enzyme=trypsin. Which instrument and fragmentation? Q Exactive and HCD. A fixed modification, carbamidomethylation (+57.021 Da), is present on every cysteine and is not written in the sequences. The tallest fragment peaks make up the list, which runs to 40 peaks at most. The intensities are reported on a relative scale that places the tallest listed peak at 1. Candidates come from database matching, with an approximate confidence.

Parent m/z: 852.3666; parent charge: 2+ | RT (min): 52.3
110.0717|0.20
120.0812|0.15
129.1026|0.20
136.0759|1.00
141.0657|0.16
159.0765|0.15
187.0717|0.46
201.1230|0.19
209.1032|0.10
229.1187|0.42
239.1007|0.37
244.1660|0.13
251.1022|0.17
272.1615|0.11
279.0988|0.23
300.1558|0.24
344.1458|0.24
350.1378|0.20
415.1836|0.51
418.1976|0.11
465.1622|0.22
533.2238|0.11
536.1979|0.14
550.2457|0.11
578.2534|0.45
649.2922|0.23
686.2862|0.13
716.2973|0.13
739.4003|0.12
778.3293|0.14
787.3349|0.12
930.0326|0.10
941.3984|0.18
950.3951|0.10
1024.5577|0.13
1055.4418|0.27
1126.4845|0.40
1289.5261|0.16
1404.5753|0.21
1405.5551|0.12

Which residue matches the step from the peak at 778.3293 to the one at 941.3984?
They sit 163.0691 apart, and that matches tyrosine (Y) (residue mass 163.0633).

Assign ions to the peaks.
imm H at 110.07, imm Y at 136.08, a2 at 159.08, b2 at 187.07, int DI-CO at 201.12, int AH at 209.10, int DI at 229.12, y2 at 239.10, int DY-CO at 251.10, a3 at 272.16, int DY at 279.10, b3 at 300.16, int DID at 344.15, int DYA at 350.14, b4 at 415.18, b5 at 578.25, b6 at 649.29, y7 at 778.33, y8 at 941.40, b9 at 1055.44, b10 at 1126.48, y11 at 1289.53, y12 at 1404.58

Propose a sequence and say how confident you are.
ADIDYANYEAHTTYG
Estimated confidence: almost certain